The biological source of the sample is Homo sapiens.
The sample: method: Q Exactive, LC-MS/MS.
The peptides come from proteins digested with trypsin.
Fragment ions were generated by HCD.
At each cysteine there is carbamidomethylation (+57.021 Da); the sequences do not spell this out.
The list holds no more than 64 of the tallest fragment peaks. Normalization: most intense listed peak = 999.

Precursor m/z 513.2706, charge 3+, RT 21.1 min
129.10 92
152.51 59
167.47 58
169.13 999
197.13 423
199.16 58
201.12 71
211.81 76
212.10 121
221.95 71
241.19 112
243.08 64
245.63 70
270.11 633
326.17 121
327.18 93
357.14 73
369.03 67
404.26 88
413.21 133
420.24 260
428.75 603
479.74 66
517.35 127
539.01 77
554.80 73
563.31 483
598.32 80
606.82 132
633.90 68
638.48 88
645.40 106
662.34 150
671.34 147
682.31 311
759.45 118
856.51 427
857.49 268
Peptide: PVESPGDPNQLTRK, probability 0.99
Modified residues: none
Elemental formula: C65H108N20O23
Calculated monoisotopic mass: 1536.7896 Da
Precursor error: +0.2 ppm
Intensity explained: 78%
Protein: Serine/threonine-protein phosphatase 1 regulatory subunit 10 (PPP1R10, Q96QC0)
Species: Homo sapiens
Neutral mass: 1536.790 Da
Stretches of unproven order: P1-V2, P5-D7, T12-K14
Fragment matches: 129.10 (y1-H2O), 169.13 (a2), 197.13 (b2), 212.10 (PN internal), 270.11 (PGD internal), 326.17 (b3), 357.14 (SPGD internal), 404.26 (y3), 413.21 (b4), 420.24 (y7-NH3^2), 428.75 (y7^2), 517.35 (y4), 563.31 (y10^2), 606.82 (y11^2), 645.40 (y5), 662.34 (y12-H2O^2), 671.34 (y12^2), 682.31 (b7), 759.45 (y6), 856.51 (y7)